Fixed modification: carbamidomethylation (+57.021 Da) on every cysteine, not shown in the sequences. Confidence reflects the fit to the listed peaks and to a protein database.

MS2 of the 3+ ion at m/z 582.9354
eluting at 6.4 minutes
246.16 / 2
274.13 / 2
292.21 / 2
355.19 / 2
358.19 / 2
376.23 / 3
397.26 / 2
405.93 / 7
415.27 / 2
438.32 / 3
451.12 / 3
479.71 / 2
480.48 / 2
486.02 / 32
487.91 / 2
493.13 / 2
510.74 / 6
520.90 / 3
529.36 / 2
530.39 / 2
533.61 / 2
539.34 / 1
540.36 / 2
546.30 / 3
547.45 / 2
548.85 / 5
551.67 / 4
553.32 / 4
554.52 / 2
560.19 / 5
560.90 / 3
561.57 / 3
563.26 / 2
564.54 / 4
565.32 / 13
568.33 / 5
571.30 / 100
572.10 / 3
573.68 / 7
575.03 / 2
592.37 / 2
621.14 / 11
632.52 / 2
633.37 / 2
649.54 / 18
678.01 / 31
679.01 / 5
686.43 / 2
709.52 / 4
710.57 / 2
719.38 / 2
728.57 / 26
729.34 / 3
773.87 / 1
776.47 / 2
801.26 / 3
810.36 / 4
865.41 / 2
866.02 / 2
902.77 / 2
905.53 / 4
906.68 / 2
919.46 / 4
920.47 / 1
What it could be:
- QYTGGGSGNDTGVDYKK (very high)
Chemical formula: C73H111N21O29; Error: -0.7 ppm; Cleavages seen: 7 of 16; From protein: Uncharacterized protein (25N14.160, Q586K1); Protein's organism: Trypanosoma brucei; Observed mass: 1745.784 Da; Residues whose order the peaks leave open: Q1-Y2, G6-T11, G12-V13, Y15-K17
Fragment matches:
274.13 → b2-18
376.23 → b3-17
438.32 → y3
486.02 → y15^3
546.30 → b6-18
553.32 → y4
554.52 → y4 isotope
621.14 → y12^2
649.54 → y13^2
678.01 → y14^2
709.52 → y6
710.57 → y6 isotope
728.57 → y15^2
919.46 → b10-18
920.47 → b10-18 isotope

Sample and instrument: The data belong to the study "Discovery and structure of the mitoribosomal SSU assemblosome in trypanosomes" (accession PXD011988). The biological material was derived from Trypanosoma brucei brucei TREU927. The digesting enzyme was trypsin. The data come from LTQ Orbitrap Elite. Low-resolution MS/MS; allow 0.5 m/z on fragment masses.